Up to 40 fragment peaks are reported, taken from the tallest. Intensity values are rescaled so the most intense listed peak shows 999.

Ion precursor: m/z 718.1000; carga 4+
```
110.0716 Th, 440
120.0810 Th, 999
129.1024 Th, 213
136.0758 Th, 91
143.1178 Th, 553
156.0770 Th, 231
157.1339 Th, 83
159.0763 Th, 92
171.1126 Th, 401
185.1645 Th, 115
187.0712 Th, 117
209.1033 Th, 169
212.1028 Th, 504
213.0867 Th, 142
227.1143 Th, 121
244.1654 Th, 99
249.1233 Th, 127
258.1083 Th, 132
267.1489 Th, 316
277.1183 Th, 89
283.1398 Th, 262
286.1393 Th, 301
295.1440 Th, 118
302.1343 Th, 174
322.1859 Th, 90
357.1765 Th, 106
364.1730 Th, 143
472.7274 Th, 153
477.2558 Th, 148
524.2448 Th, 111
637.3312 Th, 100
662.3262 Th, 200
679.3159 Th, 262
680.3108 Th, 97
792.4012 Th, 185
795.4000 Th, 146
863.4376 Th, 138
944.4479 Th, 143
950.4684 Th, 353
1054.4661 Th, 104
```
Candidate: VADALTN(deam)AVAHVDDMPNALSALSDLHAH
Estimated probability: 50%
Close rivals: VADALTNAVAHVDDMPN(deam)ALSALSDLHAH (confidence 35%)
Localization is not certain.
What each peak is (top candidate): 110.0716 (Imm-H); 143.1178 (a2); 156.0770 (y1); 159.0763 (int(SA)); 171.1126 (b2); 187.0712 (int(AD)); 209.1033 (y2-H2O); 212.1028 (int(PN)); 227.1143 (y2); 258.1083 (int(ADA)); 283.1398 (int(PNA)); 286.1393 (b3); 322.1859 (int(LHA)); 357.1765 (b4); 364.1730 (y3); 477.2558 (y4); 679.3159 (y6); 792.4012 (y7); 863.4376 (y8); 950.4684 (y9)

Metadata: Source species: Homo sapiens. Sample conditions: material: breast tissue section, tumor-distant; clinical group: breast adenocarcinoma; method: label-free LC-MS/MS, Q Exactive. Fragmentation was done with HCD.